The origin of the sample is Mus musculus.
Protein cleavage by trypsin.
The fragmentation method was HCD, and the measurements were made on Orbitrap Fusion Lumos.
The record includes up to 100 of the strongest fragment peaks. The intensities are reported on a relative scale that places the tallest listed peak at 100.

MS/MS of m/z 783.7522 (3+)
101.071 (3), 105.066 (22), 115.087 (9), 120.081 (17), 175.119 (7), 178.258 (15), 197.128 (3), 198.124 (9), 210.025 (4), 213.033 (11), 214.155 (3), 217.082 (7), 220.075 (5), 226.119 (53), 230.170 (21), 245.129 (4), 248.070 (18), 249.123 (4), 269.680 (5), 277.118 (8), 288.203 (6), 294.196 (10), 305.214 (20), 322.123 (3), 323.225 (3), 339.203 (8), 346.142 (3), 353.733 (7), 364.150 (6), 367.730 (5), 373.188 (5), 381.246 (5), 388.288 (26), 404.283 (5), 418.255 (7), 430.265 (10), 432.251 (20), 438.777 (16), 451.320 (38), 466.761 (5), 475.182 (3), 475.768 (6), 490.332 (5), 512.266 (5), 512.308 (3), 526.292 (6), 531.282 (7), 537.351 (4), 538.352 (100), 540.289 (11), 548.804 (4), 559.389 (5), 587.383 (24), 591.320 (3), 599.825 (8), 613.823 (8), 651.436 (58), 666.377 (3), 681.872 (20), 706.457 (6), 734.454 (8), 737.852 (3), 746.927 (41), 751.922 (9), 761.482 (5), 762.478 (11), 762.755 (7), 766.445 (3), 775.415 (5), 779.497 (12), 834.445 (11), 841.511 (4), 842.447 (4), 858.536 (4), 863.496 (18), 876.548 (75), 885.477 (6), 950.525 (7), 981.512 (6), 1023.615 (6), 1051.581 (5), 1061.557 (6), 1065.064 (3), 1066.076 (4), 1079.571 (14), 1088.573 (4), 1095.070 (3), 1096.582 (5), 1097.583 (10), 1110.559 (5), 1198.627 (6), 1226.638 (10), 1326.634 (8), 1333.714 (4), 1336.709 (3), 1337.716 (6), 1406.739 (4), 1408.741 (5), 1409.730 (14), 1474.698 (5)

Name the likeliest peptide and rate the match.
SC[Carbamidomethyl]PGK[TMTpro]FESEFPQISK[TMTpro]
Assignment confidence: secure, 99%

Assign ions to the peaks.
imm Q 101.071, imm F 120.081, a2 220.075, b2 248.070, y2^2 269.680, tag ion 305.214, internal PQI 339.203, internal FES-H2O 346.142, internal FES 364.150, internal FPQ 373.188, y4-H2O^2 381.246, y5-NH3^2 430.265, y5^2 438.777, y1 451.320, y6^2 512.308, y2 538.352, internal PGK[TMTpro] 587.383, y3 651.436, internal PGK[TMTpro]F 734.454, y4-H2O 761.482, internal GK[TMTpro]FE 766.445, y4 779.497, b5 834.445, y5-H2O 858.536, internal PGK[TMTpro]FE 863.496, y5 876.548, internal PGK[TMTpro]FES 950.525, b6 981.512, y6 1023.615, b7 1110.559, b9 1326.634

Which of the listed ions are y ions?
y1, y2, y3, y4, y5 and y6.

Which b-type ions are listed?
b2, b5, b6, b7 and b9.

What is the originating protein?
Histidine-rich glycoprotein (Hrg, Q9ESB3), residues 503 to 517.